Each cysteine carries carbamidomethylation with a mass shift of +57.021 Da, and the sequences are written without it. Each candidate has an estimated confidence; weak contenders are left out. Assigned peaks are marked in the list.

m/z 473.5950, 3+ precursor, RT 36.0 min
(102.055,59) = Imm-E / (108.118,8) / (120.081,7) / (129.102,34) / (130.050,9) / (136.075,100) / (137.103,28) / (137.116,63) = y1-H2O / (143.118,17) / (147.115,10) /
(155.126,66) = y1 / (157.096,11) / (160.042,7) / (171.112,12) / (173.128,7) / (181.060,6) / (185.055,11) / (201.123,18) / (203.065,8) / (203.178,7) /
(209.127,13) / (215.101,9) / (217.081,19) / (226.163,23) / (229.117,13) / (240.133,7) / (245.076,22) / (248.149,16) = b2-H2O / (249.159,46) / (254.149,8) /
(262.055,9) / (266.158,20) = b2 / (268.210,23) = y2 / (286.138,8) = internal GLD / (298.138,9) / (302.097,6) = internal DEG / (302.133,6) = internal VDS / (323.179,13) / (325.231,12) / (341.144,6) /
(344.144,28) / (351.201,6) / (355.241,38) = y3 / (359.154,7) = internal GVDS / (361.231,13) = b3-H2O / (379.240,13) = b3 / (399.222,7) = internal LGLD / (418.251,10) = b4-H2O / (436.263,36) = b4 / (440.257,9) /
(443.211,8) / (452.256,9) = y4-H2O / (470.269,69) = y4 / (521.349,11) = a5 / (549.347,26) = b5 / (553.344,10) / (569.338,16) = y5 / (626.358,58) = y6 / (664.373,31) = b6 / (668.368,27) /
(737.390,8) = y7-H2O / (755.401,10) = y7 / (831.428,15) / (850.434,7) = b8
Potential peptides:
1) K[Label:13C(6)15N(2)]ELGLDEGVDSLK[Label:13C(6)15N(2)] (99%)
Modifications: a heavy SILAC label on K1 and a heavy SILAC label on K13
Error: -0.2 ppm
Share of listed intensity explained: 51%
Bonds covered: 11 of 12
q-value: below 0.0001
From protein: DnaJ homolog subfamily C member 9 (DNAJC9, Q8WXX5)
Species: Homo sapiens

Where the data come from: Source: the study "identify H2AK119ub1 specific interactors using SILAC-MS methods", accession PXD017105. Material from Homo sapiens was analysed. Experimental condition: strain: HEK293T; material: nuclear extract pull-down; extract: mononucleosome pull-down, in-gel digest; bait: H2AK119ub1 mononucleosome and unmodified H2A mononucleosome mixed. Protease: trypsin. Acquired on Q Exactive with HCD.